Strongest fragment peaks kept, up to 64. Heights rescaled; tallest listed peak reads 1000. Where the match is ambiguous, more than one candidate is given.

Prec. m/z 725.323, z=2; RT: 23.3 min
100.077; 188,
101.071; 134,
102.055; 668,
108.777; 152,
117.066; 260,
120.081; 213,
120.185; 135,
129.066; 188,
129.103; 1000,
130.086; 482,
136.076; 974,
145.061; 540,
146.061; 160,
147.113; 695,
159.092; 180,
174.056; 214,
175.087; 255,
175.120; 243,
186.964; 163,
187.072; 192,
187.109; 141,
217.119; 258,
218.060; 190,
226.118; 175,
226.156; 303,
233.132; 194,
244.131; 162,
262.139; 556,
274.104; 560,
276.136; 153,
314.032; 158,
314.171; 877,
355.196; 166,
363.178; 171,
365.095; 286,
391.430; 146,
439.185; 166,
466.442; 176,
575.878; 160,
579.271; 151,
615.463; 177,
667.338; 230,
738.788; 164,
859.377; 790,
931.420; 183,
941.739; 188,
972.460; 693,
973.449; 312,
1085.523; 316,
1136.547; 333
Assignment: GC[+57.0215]M[+15.9949]IISEC[+57.0215]PNPR [90%]
Elemental formula: C57H96N18O20S3; Monoisotopic mass: 1448.6210 Da; Cleavages seen: 5 of 11; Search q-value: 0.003; Protein's organism: Anaerostipes caccae
Fragment annotation: 175.12 y1 | 859.38 y7 | 972.46 y8 | 218.06 b2 | 365.10 b3 | 102.06 immonium E

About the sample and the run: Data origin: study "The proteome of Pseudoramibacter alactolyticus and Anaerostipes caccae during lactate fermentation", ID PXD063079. The study covers Anaerostipes caccae and Pseudoramibacter alactolyticus. Conditions of this sample: material: cells; time: mid-exponential phase. Protease used: trypsin. Which instrument and fragmentation? Q Exactive and HCD.